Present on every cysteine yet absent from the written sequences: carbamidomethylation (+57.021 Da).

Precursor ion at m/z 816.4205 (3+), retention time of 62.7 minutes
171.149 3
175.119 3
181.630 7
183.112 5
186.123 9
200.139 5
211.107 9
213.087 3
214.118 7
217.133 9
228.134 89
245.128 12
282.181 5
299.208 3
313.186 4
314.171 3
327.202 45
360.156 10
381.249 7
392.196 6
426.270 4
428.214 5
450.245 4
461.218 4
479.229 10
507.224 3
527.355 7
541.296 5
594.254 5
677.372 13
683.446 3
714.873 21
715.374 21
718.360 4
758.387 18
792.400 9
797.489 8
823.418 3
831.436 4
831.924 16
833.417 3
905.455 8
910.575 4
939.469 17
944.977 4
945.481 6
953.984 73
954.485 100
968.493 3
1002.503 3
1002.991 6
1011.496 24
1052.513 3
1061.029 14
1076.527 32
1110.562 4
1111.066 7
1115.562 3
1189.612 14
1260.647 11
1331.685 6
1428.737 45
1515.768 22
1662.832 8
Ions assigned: y1 at 175.119; y3 at 450.245; y5 at 677.372; y6 at 792.400; y7 at 939.469; y8 at 1076.527; y9 at 1189.612; y10 at 1260.647; y11 at 1331.685; y12 at 1428.737; y12²⁺ at 714.873; y13 at 1515.768; y13²⁺ at 758.387; y14 at 1662.832; y14²⁺ at 831.924; y15²⁺ at 905.455; y16²⁺ at 953.984; y17²⁺ at 1011.496; y18²⁺ at 1061.029; y19²⁺ at 1110.562; b2 at 228.134; b3 at 327.202; b4 at 426.270; b5 at 541.296; y16-H2O²⁺ at 944.977; y17-NH3²⁺ at 1002.991; y18-NH3²⁺ at 1052.513; b2-NH3 at 211.107; a2 at 200.139; a3 at 299.208; int. NV-CO at 186.123; int. DP at 213.087; int. NV at 214.118; int. PF-CO at 217.133; int. PF at 245.128; int. NVV at 313.186; int. VVD at 314.171; int. DPF at 360.156; int. PFF at 392.196; int. NVVD at 428.214; int. PFFS at 479.229; int. DPFF at 507.224; y12²⁺ M+1 at 715.374; y16-H2O²⁺ M+1 at 945.481; y16²⁺ M+1 at 954.485; y19²⁺ M+1 at 1111.066
Proposed sequence: INVVDPFFSPAALHFDNLFQR
Confidence: 99%
Mods: none
Chemical formula: C116H167N29O30
Monoisotopic mass: 2446.2434 Da
Matched intensity: 90%
Cleavages seen: 17 of 20
Source protein: Polyphosphoinositide phosphatase (FIG4, P42837)
Residues: 346-366
Taxon: Saccharomyces cerevisiae
Stretches of unproven order: I1-N2, N17-L18, F19-Q20

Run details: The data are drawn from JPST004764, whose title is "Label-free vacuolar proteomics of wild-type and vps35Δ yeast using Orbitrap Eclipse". Source organism: Saccharomyces cerevisiae. The sample: strain: BY4741; material: isolated vacuoles; genotype: vps35 deletion; time: stationary phase. Protein digestion was performed with trypsin. Acquisition: HCD on Orbitrap Eclipse.